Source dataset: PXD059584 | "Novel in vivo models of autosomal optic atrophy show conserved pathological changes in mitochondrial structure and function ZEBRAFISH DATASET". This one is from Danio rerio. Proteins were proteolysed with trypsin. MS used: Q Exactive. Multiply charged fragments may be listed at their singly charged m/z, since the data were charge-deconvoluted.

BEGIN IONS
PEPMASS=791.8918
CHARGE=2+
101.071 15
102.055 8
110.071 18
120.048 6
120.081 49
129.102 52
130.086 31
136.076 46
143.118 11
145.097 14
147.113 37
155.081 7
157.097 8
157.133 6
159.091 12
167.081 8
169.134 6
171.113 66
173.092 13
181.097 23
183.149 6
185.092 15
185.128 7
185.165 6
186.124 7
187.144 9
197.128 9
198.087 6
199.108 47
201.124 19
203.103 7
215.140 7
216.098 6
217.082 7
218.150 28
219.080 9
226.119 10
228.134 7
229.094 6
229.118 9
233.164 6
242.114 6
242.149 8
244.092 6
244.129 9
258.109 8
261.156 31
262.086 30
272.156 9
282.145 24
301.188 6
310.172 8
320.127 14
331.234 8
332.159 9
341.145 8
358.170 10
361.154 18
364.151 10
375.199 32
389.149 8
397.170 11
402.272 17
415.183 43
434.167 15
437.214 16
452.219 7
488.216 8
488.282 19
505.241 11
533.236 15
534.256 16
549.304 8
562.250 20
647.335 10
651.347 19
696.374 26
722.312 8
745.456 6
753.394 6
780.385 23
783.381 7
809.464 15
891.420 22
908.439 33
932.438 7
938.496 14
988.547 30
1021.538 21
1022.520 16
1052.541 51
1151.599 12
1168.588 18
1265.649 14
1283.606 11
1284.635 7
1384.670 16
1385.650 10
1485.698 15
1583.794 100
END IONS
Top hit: PTTDFLQEYLNNK
Reliability: 99%
Other candidates: nothing close
Mods: none
Matched intensity: 51%
Backbone bonds with an ion: 10 of 12
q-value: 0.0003
Source protein: A kinase (PRKA) anchor protein 8-like (akap8l, A0A0H2UKW6)
Neutral mass: 1581.769 Da
What each peak is: {"y1": 147.113, "y2": 261.156, "y3": 375.199, "y4": 488.282, "y5": 651.347, "y6": 780.385, "y7": 908.439, "y8": 1021.538, "y9": 1168.588, "y11": 1384.670, "b2": 199.108, "b4": 415.183, "b5": 562.250, "b8": 932.438, "y1-H2O": 129.102, "y1-NH3": 130.086, "y2-NH3": 244.129, "y3-NH3": 358.170, "y7-NH3": 891.420, "b2-H2O": 181.097, "b3-H2O": 282.145, "b4-H2O": 397.170, "a2": 171.113, "a3": 272.156, "a5": 534.256, "p-NH3++": 783.381, "TT-H2O internal": 185.092, "TT internal": 203.103, "TD internal": 217.082, "LN internal": 228.134, "NN internal": 229.094, "LQ internal": 242.149, "QE internal": 258.109, "TDF internal": 364.151, "YLNN internal": 505.241, "imm Q": 101.071, "imm E": 102.055, "imm F": 120.081, "imm Y": 136.076}